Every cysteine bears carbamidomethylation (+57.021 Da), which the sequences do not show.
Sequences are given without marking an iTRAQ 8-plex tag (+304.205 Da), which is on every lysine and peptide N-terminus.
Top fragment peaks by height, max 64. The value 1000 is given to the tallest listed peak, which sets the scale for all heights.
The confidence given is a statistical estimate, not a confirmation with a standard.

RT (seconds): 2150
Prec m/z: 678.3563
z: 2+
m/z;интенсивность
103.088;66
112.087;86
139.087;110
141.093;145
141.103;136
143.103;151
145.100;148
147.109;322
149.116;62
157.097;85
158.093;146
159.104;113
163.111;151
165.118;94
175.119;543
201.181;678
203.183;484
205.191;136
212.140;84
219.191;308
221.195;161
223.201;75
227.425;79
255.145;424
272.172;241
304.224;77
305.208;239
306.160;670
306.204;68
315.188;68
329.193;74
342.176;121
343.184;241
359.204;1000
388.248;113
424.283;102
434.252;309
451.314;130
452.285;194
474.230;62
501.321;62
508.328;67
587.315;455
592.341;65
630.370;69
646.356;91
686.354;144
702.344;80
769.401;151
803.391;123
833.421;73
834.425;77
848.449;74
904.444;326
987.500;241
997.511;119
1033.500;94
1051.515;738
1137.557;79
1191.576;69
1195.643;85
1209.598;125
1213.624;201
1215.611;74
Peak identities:
y(1): 175.119
y(2): 272.172
y(3): 359.204
y(4): 474.230
y(5): 587.315
y(6): 702.344
y(7): 803.391
y(8): 904.444
b(1): 452.285
b(4): 769.401
b(6): 997.511
y(1)-NH3: 158.093
y(2)-NH3: 255.145
y(3)-NH3: 342.176
a(1): 424.283
immonium R-NH3: 112.087
Peptide matches:
* FTTDLDSPR (99%)
Precursor error: -4.1 ppm | Matched intensity: 34% | Bond coverage: 8 of 8 | Measured neutral mass: 1354.698 Da

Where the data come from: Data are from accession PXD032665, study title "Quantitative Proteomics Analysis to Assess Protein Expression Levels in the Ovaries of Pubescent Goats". Biological source: Capra hircus. Enzymatic digestion was performed using trypsin. Spectrometer: Q Exactive HF.